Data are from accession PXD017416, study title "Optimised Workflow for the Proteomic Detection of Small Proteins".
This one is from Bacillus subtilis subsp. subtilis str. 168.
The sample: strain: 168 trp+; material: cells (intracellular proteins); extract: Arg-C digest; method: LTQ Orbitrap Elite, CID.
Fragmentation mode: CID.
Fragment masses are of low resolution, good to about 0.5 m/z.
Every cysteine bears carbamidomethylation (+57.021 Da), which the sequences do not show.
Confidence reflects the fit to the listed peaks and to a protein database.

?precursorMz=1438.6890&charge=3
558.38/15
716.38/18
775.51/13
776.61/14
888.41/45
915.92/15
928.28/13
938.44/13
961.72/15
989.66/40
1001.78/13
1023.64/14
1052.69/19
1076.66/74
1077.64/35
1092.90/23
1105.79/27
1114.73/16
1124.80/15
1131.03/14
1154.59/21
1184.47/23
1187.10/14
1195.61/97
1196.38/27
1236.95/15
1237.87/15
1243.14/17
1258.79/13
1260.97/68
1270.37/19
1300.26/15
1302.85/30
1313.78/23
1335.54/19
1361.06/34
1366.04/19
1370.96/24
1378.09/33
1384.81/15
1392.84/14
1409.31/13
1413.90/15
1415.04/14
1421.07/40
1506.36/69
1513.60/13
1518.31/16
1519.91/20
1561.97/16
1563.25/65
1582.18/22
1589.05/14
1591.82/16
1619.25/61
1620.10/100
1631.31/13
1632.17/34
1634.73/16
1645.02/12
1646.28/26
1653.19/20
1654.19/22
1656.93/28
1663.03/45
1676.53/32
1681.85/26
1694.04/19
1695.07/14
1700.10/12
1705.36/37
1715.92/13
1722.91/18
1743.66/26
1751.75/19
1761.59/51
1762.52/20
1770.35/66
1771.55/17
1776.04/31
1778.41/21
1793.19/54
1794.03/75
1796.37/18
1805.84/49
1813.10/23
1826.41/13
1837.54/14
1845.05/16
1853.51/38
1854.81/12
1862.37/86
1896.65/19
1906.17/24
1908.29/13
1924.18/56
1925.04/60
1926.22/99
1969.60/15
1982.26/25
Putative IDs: no confident match
Precursor neutral mass: 4313.045 Da